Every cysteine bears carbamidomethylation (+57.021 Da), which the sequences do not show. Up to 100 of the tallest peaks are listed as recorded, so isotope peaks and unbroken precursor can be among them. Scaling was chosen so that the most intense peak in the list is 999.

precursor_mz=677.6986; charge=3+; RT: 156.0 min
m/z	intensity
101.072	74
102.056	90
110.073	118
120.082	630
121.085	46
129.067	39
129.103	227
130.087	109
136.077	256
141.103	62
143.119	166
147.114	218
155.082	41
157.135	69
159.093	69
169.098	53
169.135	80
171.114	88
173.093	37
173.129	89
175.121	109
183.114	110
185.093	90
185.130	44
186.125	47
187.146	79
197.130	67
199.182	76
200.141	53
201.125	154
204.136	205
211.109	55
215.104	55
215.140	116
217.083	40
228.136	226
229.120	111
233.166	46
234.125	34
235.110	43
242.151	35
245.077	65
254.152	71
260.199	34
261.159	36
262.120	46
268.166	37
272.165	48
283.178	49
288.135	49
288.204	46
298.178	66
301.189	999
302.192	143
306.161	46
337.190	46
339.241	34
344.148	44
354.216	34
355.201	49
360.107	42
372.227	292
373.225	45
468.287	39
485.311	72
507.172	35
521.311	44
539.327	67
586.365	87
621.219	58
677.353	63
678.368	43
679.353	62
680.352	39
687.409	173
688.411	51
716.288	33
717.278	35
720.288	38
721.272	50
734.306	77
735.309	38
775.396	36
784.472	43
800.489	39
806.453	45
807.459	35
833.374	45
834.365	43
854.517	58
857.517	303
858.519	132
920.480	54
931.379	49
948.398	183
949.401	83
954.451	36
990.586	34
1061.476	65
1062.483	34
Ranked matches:
1. INFDDEVDLIGLTTLAPGK 99%
Mods: none
Chemical formula: C91H147N21O31
Share of listed intensity explained: 69%
Cleavages seen: 13 of 18
Protein: Aconitate hydratase, mitochondrial (ACO1, P82611)
Residues: 716-734
Taxon: Candida albicans
Annotation:
- 102.056: imm E
- 120.082: imm F
- 121.085: imm F M+1
- 129.103: y1-H2O
- 130.087: y1-NH3
- 141.103: int(AP-CO)
- 143.119: int(IG-CO)
- 147.114: y1
- 155.082: int(PG)
- 157.135: int(LA-CO)
- 169.098: int(AP)
- 171.114: int(IG)
- 185.130: int(LA)
- 186.125: y2-H2O
- 187.146: int(LT-CO)
- 197.130: int(LT-H2O)
- 200.141: a2
- 201.125: int(EV-CO)
- 204.136: y2
- 211.109: b2-NH3
- 215.104: int(VD)
- 215.140: int(LT)
- 217.083: int(DE-CO)
- 228.136: b2
- 229.120: int(EV)
- 234.125: int(NF-CO)
- 245.077: int(DE)
- 262.120: int(NF)
- 283.178: y3-H2O
- 301.189: y3
- 302.192: y3 M+1
- 344.148: int(DEV)
- 354.216: y4-H2O
- 355.201: y4-NH3
- 360.107: int(DDE)
- 372.227: y4
- 468.287: y5-NH3
- 485.311: y5
- 507.172: int(FDDE)
- 586.365: y6
- 687.409: y7
- 688.411: y7 M+1
- 716.288: b6-H2O
- 717.278: b6-NH3
- 734.306: b6
- 735.309: b6 M+1
- 800.489: y8
- 833.374: b7
- 857.517: y9
- 858.519: y9 M+1
- 931.379: b8-NH3
- 948.398: b8
- 949.401: b8 M+1

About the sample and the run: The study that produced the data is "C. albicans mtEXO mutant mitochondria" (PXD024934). Source species: Candida albicans. Experimental condition: material: isolated mitochondria; extract: FASP trypsin digest. Enzymatic digestion was performed using trypsin. Precursors were fragmented using HCD; instrument: LTQ Orbitrap Elite.